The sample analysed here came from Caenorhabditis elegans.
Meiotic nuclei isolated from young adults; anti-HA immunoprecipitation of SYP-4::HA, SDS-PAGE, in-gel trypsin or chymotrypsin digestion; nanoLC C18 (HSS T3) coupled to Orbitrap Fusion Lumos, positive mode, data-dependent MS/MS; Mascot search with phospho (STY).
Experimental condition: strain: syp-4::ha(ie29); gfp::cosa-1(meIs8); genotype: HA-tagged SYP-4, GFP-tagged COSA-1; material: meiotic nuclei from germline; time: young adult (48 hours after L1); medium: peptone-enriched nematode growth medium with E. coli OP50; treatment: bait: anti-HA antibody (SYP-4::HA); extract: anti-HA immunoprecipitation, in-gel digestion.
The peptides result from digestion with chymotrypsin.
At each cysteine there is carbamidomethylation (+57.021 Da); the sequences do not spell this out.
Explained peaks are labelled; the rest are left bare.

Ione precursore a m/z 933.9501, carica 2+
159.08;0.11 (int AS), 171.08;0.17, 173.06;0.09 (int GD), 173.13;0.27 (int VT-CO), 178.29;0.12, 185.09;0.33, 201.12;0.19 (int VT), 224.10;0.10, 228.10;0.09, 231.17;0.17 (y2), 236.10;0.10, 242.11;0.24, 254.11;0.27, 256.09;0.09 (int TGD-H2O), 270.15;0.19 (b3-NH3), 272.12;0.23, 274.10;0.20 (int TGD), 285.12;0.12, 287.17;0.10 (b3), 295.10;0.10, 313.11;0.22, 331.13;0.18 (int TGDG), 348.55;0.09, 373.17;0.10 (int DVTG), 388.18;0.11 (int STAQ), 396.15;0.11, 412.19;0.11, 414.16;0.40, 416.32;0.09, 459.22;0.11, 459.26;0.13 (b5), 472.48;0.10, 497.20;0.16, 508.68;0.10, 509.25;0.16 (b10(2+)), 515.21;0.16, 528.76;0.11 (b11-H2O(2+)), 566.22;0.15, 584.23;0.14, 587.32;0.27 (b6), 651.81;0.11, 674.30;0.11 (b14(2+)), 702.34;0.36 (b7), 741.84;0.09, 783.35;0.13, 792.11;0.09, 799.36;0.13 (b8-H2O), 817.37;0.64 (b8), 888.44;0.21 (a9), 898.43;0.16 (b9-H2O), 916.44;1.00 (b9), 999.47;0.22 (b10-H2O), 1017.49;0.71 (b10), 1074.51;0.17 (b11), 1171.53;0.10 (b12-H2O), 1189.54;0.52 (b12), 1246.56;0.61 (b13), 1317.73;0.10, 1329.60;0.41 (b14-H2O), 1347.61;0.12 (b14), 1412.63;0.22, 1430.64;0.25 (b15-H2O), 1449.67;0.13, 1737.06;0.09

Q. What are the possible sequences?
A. KASTAQDDVTGDGTTSTVL - 0.99

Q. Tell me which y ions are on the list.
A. y2.